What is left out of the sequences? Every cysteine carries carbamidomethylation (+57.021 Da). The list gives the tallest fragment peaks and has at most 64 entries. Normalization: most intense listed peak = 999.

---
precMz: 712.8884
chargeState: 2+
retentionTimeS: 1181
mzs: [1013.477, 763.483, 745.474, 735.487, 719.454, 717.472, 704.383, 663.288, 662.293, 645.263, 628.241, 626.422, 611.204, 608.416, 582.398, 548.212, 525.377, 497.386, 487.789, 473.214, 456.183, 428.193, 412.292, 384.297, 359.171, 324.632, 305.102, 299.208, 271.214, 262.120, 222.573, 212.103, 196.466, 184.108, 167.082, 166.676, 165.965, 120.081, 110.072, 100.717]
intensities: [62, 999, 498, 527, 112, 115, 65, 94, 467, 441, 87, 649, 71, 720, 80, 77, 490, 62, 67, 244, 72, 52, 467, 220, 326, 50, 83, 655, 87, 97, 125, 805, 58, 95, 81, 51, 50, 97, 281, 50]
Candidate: KGLILTMGSFAGVM, 55%
Marked peaks:
- 120.081: immonium F
- 271.214: a(3)
- 299.208: b(3)
- 384.297: a(4)
- 412.292: b(4)
- 525.377: b(5)
- 608.416: b(6)-H2O
- 626.422: b(6)
- 1013.477: y(10)

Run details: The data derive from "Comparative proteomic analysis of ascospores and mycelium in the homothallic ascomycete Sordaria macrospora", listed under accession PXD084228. The sample derives from Sordaria macrospora. Conditions of this sample: genotype: wild type; medium: SWG medium. Protease for the digest: trypsin. The measurements used Q Exactive HF as the mass spectrometer and HCD for fragmentation.